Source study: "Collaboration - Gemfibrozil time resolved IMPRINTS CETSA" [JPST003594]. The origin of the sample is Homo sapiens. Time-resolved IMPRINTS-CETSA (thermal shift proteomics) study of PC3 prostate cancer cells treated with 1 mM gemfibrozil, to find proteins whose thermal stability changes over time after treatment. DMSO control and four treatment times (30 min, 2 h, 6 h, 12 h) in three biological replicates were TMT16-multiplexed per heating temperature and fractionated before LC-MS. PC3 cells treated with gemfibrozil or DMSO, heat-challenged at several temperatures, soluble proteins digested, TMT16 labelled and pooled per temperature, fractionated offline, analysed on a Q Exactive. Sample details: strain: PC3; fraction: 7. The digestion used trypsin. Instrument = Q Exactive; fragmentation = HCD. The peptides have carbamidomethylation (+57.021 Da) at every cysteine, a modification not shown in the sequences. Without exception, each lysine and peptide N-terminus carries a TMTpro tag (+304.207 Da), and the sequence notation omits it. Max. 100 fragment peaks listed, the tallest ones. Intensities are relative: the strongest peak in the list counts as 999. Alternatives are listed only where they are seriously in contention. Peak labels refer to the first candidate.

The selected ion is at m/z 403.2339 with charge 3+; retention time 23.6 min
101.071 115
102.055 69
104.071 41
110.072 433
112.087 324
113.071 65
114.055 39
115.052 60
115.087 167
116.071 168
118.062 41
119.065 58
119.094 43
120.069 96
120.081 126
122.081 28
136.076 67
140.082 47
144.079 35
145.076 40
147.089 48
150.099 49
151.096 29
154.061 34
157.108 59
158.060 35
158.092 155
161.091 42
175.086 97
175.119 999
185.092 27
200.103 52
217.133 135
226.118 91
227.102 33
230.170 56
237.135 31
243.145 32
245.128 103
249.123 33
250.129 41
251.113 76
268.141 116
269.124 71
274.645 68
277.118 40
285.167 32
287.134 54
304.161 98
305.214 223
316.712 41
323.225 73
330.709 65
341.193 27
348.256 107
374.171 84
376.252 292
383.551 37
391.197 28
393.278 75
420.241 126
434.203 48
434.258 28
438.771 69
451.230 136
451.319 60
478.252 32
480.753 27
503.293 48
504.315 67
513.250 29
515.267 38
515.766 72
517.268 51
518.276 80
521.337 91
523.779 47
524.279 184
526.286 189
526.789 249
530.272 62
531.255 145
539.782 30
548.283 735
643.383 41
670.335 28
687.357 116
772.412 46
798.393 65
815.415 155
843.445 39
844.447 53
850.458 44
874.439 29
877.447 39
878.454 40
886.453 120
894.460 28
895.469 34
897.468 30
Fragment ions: 175.119 [y1 +R], 304.161 [y2 +E], 451.230 [y3 +F], 226.118 [y3^2], 548.283 [y4 +P], 274.645 [y4^2], 376.252 [b1 +A], 504.315 [b2 +Q], 330.709 [b3^2 +R], 157.108 [y1-18], 158.092 [y1-17], 287.134 [y2-17], 434.203 [y3-17], 530.272 [y4-18], 531.255 [y4-17], 687.357 [y5-17], 815.415 [y6-17], 643.383 [b3-17], 348.256 [a1], 374.171 [int(PFE)], 101.071 [imm Q], 102.055 [imm E], 112.087 [imm R-17], 120.081 [imm F], 305.214 [cleaved tag]
Rank 1: AQRPFER 99%
Formula: C47[13C]7H87N15[15N]2O14; Theoretical neutral mass: 1206.6794 Da; Bond coverage: 6 of 6; Source protein: Transport and Golgi organization protein 1 homolog (MIA3, Q5JRA6); Residues: 821-827; Organism: Homo sapiens; Residues whose order the peaks leave open: none